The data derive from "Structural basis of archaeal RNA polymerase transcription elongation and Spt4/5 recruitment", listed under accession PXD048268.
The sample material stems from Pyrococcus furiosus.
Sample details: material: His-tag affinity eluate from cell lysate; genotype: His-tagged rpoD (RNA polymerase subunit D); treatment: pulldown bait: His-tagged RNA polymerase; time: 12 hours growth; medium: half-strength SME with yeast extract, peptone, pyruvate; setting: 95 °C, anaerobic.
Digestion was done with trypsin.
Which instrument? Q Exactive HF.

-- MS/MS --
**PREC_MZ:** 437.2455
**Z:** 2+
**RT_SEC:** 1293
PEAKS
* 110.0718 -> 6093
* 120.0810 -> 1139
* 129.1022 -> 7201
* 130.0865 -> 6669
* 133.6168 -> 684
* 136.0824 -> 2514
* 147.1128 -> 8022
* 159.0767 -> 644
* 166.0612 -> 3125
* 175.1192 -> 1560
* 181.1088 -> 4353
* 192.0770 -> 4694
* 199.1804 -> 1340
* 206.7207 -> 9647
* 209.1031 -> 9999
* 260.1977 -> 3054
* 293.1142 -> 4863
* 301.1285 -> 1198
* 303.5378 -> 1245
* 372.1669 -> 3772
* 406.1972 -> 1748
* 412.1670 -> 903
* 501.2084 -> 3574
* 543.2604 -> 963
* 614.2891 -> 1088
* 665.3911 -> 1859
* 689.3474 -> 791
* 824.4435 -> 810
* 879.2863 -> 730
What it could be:
1. AHYELLK (99%)
Chemical formula: C41H64N10O11 | Precursor mass error: +1.0 ppm | Bonds covered: 5 of 6 | Precursor neutral mass: 872.476 Da
Annotation: 147.11 (y1+), 260.20 (y2+), 665.39 (y5+), 209.10 (b2+), 372.17 (b3+), 501.21 (b4+), 614.29 (b5+), 129.10 (y1-H2O+), 130.09 (y1-NH3+), 181.11 (a2+), 293.11 (int(YE)), 301.13 (int(HY)), 406.20 (int(YEL)), 543.26 (int(HYEL)), 110.07 (Imm-H)